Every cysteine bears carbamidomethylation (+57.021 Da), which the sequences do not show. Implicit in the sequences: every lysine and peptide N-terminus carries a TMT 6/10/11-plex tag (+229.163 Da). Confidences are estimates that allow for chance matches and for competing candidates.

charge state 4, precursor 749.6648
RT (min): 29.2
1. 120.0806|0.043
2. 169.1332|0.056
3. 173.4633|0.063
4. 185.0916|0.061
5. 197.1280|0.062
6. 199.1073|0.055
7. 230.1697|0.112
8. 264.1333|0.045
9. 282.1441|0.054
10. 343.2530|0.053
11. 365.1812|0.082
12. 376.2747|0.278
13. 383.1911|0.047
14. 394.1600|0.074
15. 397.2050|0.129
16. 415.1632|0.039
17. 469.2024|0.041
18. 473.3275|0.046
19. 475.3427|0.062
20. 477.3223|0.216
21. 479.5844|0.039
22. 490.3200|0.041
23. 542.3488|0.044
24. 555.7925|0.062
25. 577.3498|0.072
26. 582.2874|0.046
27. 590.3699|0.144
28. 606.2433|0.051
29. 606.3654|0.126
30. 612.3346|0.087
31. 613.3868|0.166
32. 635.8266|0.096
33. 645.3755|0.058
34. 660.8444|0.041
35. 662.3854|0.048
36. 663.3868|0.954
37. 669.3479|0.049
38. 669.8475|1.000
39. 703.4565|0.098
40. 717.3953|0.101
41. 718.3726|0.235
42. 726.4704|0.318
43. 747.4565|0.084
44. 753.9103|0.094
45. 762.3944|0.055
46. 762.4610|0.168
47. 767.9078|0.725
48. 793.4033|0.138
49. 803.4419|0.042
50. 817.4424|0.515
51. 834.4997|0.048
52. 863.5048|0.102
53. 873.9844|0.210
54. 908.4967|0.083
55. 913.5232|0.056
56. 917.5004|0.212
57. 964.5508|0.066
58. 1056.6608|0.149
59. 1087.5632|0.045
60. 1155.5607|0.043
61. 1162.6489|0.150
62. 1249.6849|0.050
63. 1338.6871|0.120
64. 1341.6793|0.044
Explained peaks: 376.2747 y(1) | 477.3223 y(2) | 606.3654 y(3) | 663.3868 y(4) | 762.4610 y(5) | 863.5048 y(6) | 964.5508 y(7) | 1162.6489 y(9) | 1249.6849 y(10) | 793.4033 b(4) | 397.2050 b(4)^2+ | 555.7925 b(7)^2+ | 612.3346 b(8)^2+ | 1338.6871 b(9) | 669.8475 b(9)^2+ | 718.3726 b(10)^2+ | 767.9078 b(11)^2+ | 817.4424 b(12)^2+ | 873.9844 b(13)^2+ | 917.5004 b(14)^2+ | 645.3755 y(4)-H2O | 660.8444 b(9)-H2O^2+ | 908.4967 b(14)-H2O^2+ | 169.1332 internal PV-CO | 185.0916 internal SP | 197.1280 internal PV | 199.1073 internal PT | 120.0806 immonium F | 230.1697 tag ion
Proposed peptides:
* RYEN(deam)GFILDPVVISPTTTVGETK (confidence 98%)
Elemental formula: C130[13C]8H221N29[15N]2O42; Monoisotopic mass: 2994.6319 Da; Mass error: -0.6 ppm; Bonds covered: 16 of 22; Protein: Inosine-5'-monophosphate dehydrogenase (CTHT_0060430, G0SF13); Organism: Chaetomium thermophilum; Observed mass: 2994.630 Da

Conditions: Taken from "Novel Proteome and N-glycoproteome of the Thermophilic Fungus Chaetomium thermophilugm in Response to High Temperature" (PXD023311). The sample under study is from Thermochaetoides thermophila. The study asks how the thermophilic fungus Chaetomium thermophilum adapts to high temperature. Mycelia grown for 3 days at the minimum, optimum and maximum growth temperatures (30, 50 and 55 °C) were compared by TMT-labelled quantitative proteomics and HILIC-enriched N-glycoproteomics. Proteins were subjected to digestion with trypsin. These are HCD spectra acquired on Q Exactive Plus.